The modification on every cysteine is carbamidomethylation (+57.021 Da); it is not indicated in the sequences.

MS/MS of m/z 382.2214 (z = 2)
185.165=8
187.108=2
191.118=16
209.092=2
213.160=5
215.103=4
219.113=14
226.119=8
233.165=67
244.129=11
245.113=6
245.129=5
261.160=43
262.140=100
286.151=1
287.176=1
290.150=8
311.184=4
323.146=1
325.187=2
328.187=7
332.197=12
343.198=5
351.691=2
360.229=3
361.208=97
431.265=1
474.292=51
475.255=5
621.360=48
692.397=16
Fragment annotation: y2 = 262.140 | y3 = 361.208 | y4 = 474.292 | y5 = 621.360 | y5(2+) = 311.184 | y6 = 692.397 | b3 = 290.150 | y2-H2O = 244.129 | y2-NH3 = 245.113 | y3-H2O = 343.198 | internal-IV-CO = 185.165 | internal-VD-CO = 187.108 | internal-AF-CO = 191.118 | internal-IV = 213.160 | internal-VD = 215.103 | internal-AF = 219.113 | internal-FI-CO = 233.165 | internal-FI = 261.160 | internal-IVD = 328.187 | internal-AFI = 332.197 | internal-FIV = 360.229 | internal-AFIV = 431.265 | internal-FIVD = 475.255
Putative peptide: AAFIVDK (99%)
Modified residues: none; Formula: C36H58N8O10; Calculated mass: 762.4276 Da; Explained intensity: 96%; Protein match: Prohibitin (CTHT_0057460, G0SCJ5); Organism: Chaetomium thermophilum; Residues whose order the peaks leave open: D6-K7

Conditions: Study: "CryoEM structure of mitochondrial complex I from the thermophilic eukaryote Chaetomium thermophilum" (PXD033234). The specimen is from Thermochaetoides thermophila. Purified complex I reduced with TCEP, alkylated with IAA, digested on S-Trap, C18 desalted; nanoLC on 50 cm C18 column, 45 min gradient, Orbitrap Fusion Lumos data-dependent HCD. Sample details: material: purified mitochondrial complex I. Digestion protease: trypsin. Setup: Orbitrap Fusion Lumos, HCD.